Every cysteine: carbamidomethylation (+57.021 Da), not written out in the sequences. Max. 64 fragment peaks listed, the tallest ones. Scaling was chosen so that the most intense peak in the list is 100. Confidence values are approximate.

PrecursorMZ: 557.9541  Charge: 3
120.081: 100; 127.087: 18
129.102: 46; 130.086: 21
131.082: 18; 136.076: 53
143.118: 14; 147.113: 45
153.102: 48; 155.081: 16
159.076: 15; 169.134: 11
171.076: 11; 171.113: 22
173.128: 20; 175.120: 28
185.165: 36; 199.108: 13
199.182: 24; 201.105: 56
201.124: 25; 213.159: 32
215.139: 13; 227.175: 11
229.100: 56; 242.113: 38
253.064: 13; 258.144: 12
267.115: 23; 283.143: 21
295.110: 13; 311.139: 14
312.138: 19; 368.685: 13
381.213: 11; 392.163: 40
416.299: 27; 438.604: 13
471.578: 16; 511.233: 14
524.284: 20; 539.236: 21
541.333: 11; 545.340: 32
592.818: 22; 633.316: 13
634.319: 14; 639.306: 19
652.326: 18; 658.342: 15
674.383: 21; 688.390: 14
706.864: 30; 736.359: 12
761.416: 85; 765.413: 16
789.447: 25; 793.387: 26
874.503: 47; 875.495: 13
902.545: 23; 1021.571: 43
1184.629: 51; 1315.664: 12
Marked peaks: 120.08 -> F immonium | 129.10 -> y1-H2O | 130.09 -> y1-NH3 | 131.08 -> a2 | 136.08 -> Y immonium | 147.11 -> y1 | 159.08 -> b2 | 171.11 -> internal TP-CO | 173.13 -> internal LS-CO | 199.11 -> internal TP | 201.11 -> internal PM-CO | 201.12 -> internal LS | 229.10 -> internal PM | 242.11 -> b3-H2O | 267.12 -> internal MY-CO | 283.14 -> internal YF-CO | 295.11 -> internal MY | 311.14 -> internal YF | 381.21 -> y6++ | 392.16 -> internal PMY | 416.30 -> y3 | 471.58 -> y11+++ | 539.24 -> internal PMYF | 545.34 -> y4 | 592.82 -> y9++ | 658.34 -> y10++ | 674.38 -> y5 | 706.86 -> y11++ | 761.42 -> y6 | 874.50 -> y7 | 1021.57 -> y8 | 1184.63 -> y9 | 1315.66 -> y10
Assignment: ASTPMYFLSEEIRK
Confidence: 99%
Not ruled out: none found
Modifications: none; Precursor mass error: +4.0 ppm; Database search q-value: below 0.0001; Residues the ladder does not order: A1-S2, I12-R13

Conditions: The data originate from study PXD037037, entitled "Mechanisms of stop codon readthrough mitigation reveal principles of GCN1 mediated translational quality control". Organisms in this study: Caenorhabditis elegans and Homo sapiens. enzyme=trypsin. Measured on Q Exactive HF (HCD).